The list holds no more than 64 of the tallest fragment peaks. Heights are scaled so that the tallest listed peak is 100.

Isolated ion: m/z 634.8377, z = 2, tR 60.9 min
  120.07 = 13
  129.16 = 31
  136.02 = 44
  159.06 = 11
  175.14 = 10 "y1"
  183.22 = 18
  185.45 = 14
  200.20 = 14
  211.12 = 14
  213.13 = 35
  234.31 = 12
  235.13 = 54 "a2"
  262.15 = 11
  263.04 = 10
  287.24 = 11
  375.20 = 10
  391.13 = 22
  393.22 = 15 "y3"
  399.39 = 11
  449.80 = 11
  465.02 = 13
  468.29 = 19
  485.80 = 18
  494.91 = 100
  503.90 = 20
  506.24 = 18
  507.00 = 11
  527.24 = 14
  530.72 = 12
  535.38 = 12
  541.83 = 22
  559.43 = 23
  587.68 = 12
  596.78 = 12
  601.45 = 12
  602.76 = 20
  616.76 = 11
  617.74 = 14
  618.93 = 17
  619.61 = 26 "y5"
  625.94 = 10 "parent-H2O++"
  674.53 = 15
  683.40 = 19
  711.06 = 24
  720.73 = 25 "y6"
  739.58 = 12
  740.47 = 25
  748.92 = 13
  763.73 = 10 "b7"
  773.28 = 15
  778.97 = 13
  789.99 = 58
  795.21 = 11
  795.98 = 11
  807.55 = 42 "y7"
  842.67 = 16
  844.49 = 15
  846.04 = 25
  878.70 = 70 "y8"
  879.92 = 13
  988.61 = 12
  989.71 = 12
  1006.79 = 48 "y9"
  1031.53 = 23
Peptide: YVQASTILSMR
Assignment confidence: very high, 99%
Modifications: none
Elemental formula: C55H93N15O17S
Theoretical neutral mass: 1267.6595 Da
Mass error: +1.1 ppm

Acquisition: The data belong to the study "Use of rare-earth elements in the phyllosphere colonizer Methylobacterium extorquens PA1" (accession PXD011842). The analysed material came from Methylorubrum extorquens PA1. The peptides result from digestion with trypsin. Fragmentation by HCD; spectra measured on Orbitrap Fusion. Fragment tolerance: 0.5 m/z.